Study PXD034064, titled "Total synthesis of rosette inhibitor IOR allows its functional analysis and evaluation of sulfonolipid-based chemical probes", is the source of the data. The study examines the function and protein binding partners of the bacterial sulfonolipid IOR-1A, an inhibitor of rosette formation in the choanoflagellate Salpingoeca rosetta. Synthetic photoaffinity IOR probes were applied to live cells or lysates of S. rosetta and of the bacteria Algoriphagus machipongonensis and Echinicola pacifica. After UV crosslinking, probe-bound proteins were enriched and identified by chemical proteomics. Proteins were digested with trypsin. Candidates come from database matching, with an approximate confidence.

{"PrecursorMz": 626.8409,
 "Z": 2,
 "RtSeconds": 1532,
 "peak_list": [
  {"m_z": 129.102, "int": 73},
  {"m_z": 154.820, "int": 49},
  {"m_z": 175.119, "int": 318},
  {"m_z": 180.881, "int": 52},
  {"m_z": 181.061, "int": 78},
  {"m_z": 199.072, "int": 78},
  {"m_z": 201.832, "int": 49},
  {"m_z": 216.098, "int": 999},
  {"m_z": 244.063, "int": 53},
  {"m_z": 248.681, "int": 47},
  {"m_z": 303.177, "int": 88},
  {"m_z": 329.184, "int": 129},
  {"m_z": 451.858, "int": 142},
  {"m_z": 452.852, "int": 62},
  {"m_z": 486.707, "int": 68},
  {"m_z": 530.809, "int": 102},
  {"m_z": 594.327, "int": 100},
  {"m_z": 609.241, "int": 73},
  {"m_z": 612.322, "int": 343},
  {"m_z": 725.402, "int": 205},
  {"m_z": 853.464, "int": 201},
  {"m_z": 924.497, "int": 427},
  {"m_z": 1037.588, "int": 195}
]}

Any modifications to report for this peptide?
No reportable modification.

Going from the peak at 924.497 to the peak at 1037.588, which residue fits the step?
Subtraction gives 113.091, which matches the residue mass of leucine or isoleucine (L/I) (113.084).

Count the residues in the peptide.
It has 11 residues.

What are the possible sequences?
  SQIAQLTAHQR (confident, 99%)

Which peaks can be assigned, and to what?
216.098 = b2+, 924.497 = y8+, 612.322 = y5+, 175.119 = y1+, 725.402 = y6+, 853.464 = y7+, 1037.588 = y9+, 329.184 = b3+, 303.177 = y2+, 199.072 = b2-NH3+

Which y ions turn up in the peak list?
y1, y2, y5, y6, y7, y8 and y9.

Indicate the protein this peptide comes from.
Myosin (PTSG_04749, F2U9L1, Salpingoeca rosetta), residues 1036 to 1046.

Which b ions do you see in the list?
b2 and b3.

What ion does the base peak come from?
It is b2+ at m/z 216.098: the first 2 residues (SQ), charge 1+.